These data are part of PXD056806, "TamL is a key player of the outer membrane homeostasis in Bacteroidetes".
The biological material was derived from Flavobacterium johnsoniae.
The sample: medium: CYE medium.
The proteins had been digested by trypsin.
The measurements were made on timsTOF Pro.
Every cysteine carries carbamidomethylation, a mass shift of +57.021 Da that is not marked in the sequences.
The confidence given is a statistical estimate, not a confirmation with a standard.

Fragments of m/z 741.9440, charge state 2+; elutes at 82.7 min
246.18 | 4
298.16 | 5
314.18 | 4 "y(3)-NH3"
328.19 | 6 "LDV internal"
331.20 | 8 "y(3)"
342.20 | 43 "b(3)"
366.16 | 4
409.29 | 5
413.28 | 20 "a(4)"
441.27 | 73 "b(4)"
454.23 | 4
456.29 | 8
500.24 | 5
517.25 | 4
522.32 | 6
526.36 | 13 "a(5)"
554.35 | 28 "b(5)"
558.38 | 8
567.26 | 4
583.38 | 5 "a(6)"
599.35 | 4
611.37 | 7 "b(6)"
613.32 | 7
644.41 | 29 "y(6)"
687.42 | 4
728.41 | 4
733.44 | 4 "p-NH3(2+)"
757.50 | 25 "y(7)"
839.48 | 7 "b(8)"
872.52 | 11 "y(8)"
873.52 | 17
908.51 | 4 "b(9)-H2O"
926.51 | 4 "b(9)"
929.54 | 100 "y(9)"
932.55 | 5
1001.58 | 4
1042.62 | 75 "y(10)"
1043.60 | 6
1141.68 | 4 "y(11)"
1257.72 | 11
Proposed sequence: LLDVIGDLSLIGVR
ID confidence: 0.99
Alternative assignments: none
Chemical formula: C67H119N17O20
Matched intensity: 80%
Bonds covered: 8 of 13
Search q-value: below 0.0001
Precursor neutral mass: 1481.873 Da
Order not fixed by the main ion series: L1-D3, G12-R14